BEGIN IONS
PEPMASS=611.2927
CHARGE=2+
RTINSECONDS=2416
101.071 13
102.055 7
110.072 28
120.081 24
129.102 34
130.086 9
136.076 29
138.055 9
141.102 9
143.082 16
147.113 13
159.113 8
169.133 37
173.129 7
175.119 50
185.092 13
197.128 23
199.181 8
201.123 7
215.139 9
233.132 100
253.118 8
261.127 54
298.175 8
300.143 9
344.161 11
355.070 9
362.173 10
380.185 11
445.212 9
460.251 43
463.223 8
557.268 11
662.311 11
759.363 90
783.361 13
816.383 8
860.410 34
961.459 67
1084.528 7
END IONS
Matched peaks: 175.119 [y1 +R]; 460.251 [y4 +GLD]; 662.311 [y6 +SD]; 759.363 [y7 +P]; 380.185 [y7^2+]; 860.410 [y8 +T]; 961.459 [y9 +T]; 261.127 [b2 +M[+15.9949]L]; 362.173 [b3 +T]; 463.223 [b4 +T]; 557.268 [y5-H2O]; 197.128 [b2-CH4SO]; 298.175 [b3-CH4SO]; 344.161 [b3-H2O]; 445.212 [b4-H2O]; 233.132 [a2]; 185.092 [int PS]; 215.139 [int LT]
Leading candidate: M[+15.9949]LTTPSDGLDR
Match confidence: secure
Modifications: oxidation on M1; Elemental formula: C49H84N14O20S; Precursor mass error: +0.1 ppm; Intensity explained: 64%; Source protein: Protein piwi (piwi, Q9VKM1); Position in protein: 467-477; Species: Drosophila melanogaster; Stretches of unproven order: M1-L2, S6-D7, G8-D10

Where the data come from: Origin (species): Drosophila melanogaster. Enzyme used for proteolysis: trypsin. How were the spectra acquired? On Q Exactive, using HCD.